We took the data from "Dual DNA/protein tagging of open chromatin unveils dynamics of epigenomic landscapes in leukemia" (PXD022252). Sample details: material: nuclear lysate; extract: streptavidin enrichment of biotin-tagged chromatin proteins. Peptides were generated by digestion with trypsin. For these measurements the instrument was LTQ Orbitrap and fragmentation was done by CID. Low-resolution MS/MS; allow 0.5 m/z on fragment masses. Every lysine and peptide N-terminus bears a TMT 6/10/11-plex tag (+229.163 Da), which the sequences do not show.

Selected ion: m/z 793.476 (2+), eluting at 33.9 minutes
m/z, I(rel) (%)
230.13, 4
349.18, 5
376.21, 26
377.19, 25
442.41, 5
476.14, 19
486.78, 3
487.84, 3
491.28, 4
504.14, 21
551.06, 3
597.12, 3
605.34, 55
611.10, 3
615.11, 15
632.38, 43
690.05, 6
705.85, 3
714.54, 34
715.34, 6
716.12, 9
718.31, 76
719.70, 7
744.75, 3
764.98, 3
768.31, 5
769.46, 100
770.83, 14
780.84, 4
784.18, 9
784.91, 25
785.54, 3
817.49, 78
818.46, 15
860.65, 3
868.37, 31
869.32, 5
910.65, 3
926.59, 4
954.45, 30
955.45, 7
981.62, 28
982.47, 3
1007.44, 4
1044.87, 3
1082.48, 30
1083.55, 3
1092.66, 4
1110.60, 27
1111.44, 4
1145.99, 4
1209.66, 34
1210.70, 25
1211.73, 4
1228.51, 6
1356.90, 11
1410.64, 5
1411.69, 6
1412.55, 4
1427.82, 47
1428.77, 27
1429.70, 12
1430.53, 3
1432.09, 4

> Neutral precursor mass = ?
The neutral mass is 1584.937 Da, from (m/z − 1.00728) × 2.

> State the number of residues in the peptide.
A total of 9 residues.

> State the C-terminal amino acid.
The residue is lysine (K).

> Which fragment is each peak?
y1 = 376.21, y2 = 504.14, y3 = 632.38, y4 = 769.46, y5 = 868.37, y6 = 981.62, y6++ = 491.28, y7 = 1110.60, y8 = 1209.66, b2 = 476.14, b3 = 605.34, b4 = 718.31, b5 = 817.49, b6 = 954.45, b7 = 1082.48, y7-H2O = 1092.66, a1 = 349.18, a6 = 926.59, p-H2O++ = 784.18, b5 isotope = 818.46, y5 isotope = 869.32, b6 isotope = 955.45, y6 isotope = 982.47, b7 isotope = 1083.55, y7 isotope = 1111.44

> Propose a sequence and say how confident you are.
FVELVHQQK
P(correct): 99%

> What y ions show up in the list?
y1, y2, y3, y4, y5, y6, y7 and y8.